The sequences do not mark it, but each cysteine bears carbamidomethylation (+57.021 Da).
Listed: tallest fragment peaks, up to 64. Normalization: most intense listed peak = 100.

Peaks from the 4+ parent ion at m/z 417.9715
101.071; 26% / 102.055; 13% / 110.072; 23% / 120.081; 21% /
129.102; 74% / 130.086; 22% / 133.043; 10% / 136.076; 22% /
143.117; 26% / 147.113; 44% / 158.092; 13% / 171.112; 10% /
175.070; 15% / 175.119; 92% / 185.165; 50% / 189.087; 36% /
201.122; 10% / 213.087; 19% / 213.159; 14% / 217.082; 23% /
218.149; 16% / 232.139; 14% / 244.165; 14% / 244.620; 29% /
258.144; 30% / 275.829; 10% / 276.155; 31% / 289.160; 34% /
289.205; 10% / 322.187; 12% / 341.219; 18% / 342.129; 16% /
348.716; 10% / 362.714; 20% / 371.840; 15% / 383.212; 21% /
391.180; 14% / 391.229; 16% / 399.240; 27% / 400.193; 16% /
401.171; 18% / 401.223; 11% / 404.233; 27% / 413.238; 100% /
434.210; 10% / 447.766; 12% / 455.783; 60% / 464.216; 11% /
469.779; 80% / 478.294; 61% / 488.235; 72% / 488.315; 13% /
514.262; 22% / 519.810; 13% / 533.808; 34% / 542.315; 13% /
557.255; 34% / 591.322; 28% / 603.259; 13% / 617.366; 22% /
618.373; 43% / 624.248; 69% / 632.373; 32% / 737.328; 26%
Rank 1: SRRPQVTLQDPDEK
Probability: 99%
Molecular formula: C69H117N23O25; Share of listed intensity explained: 40%; From protein: NADH-cytochrome b5 reductase 1 (Cyb5r1, Q9DB73); Location: 33-46; Measured neutral mass: 1667.857 Da; Order not fixed by the main ion series: S1-V6
What each peak is:
101.071; 26% <imm Q> / 102.055; 13% <imm E> / 110.072; 23% <?> / 120.081; 21% <?> /
129.102; 74% <y(1)-H2O> / 130.086; 22% <y(1)-NH3> / 133.043; 10% <?> / 136.076; 22% <?> /
143.117; 26% <?> / 147.113; 44% <y(1)> / 158.092; 13% <?> / 171.112; 10% <?> /
175.070; 15% <?> / 175.119; 92% <?> / 185.165; 50% <?> / 189.087; 36% <?> /
201.122; 10% <?> / 213.087; 19% <?> / 213.159; 14% <?> / 217.082; 23% <?> /
218.149; 16% <?> / 232.139; 14% <?> / 244.165; 14% <?> / 244.620; 29% <y(4)++> /
258.144; 30% <y(2)-H2O> / 275.829; 10% <b(7)+++> / 276.155; 31% <y(2)> / 289.160; 34% <?> /
289.205; 10% <?> / 322.187; 12% <?> / 341.219; 18% <?> / 342.129; 16% <internal-PDE> /
348.716; 10% <?> / 362.714; 20% <b(6)++> / 371.840; 15% <?> / 383.212; 21% <b(3)-NH3> /
391.180; 14% <y(3)> / 391.229; 16% <?> / 399.240; 27% <?> / 400.193; 16% <?> /
401.171; 18% <?> / 401.223; 11% <?> / 404.233; 27% <b(7)-H2O++> / 413.238; 100% <b(7)++> /
434.210; 10% <?> / 447.766; 12% <?> / 455.783; 60% <?> / 464.216; 11% <?> /
469.779; 80% <b(8)++> / 478.294; 61% <?> / 488.235; 72% <y(4)> / 488.315; 13% <?> /
514.262; 22% <?> / 519.810; 13% <?> / 533.808; 34% <b(9)++> / 542.315; 13% <?> /
557.255; 34% <?> / 591.322; 28% <b(10)++> / 603.259; 13% <y(5)> / 617.366; 22% <?> /
618.373; 43% <?> / 624.248; 69% <?> / 632.373; 32% <?> / 737.328; 26% <?>

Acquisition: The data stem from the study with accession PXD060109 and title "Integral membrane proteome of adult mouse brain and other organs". The sample is from Mus musculus. Sample conditions: genotype: wild type; material: spleen; extract: integral membrane fraction (carbonate-extracted); time: adult. Digestion enzyme: trypsin.